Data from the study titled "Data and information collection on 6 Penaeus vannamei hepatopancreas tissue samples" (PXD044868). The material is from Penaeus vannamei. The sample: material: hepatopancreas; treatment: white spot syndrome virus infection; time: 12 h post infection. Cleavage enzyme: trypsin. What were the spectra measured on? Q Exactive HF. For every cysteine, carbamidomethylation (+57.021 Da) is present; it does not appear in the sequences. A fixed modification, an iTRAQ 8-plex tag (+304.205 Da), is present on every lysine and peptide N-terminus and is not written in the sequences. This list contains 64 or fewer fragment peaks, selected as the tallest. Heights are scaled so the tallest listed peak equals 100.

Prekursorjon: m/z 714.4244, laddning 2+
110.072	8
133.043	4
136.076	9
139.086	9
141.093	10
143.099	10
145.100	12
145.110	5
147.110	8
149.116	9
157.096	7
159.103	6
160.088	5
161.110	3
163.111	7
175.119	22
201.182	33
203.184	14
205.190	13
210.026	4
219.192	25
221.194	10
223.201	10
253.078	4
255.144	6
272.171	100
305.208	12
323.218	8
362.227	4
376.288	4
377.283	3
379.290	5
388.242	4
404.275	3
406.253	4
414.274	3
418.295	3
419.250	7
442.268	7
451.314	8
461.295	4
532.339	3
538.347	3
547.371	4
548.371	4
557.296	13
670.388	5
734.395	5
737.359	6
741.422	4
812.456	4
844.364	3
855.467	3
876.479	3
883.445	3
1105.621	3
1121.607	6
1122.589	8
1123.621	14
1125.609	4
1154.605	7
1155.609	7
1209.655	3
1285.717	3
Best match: NLSDAATK, probability 0.90
Modified residues: only the fixed ones; Molecular formula: C47[13C]14H106N16[15N]2O20; Monoisotopic mass: 1426.8241 Da; Error: +7.1 ppm; Intensity explained: 5%; Bonds covered: 5 of 7; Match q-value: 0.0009; Neutral mass: 1426.834 Da
What each peak is:
419.250,b1
451.314,y1
532.339,b2
734.395,b4
876.479,b6